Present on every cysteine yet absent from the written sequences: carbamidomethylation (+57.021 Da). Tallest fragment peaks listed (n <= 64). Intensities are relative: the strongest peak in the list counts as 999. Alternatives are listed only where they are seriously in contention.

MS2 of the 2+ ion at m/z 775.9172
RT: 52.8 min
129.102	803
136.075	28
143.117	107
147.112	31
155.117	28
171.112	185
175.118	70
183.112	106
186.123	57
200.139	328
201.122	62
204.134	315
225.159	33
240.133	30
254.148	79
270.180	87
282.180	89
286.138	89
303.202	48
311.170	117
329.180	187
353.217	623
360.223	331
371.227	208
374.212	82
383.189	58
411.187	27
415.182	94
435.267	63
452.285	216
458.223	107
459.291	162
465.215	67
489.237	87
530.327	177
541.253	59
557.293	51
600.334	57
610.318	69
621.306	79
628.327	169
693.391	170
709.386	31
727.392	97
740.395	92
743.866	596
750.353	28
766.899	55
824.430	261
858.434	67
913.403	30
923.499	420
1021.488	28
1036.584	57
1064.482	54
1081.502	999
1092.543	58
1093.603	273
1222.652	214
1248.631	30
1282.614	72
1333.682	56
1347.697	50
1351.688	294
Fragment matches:
- y1, 147.11
- y2, 204.13
- y3, 303.20
- y4, 360.22
- y5, 459.29
- y6, 530.33
- y7, 693.39
- y8, 824.43
- y9, 923.50
- y10, 1036.58
- y11, 1093.60
- y12, 1222.65
- y13, 1351.69
- y14^2, 740.40
- b2, 200.14
- b3, 329.18
- b4, 458.22
- b6, 628.33
- b7, 727.39
- b8, 858.43
- b10, 1092.54
- b12, 1248.63
- b13, 1347.70
- y1-H2O, 129.10
- y2-H2O, 186.12
- y13-H2O, 1333.68
- b2-NH3, 183.11
- b3-H2O, 311.17
- b6-H2O, 610.32
- b7-H2O, 709.39
- a6, 600.33
- int. GI-CO, 143.12
- int. GI, 171.11
- int. GIV, 270.18
- int. VMYA, 465.22
- imm(Y), 136.08
Potential peptides: {"AKEEGIVMYAVGVGK": "very high"}
Error: +1.6 ppm
Explained intensity: 59%
Backbone bonds with an ion: 14 of 14
Protein: Matrilin-4 (MATN4, O95460)
Residues: 513-527
Neutral mass: 1549.820 Da

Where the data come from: Derived from Homo sapiens. Enzyme: trypsin. Fragmentation by HCD.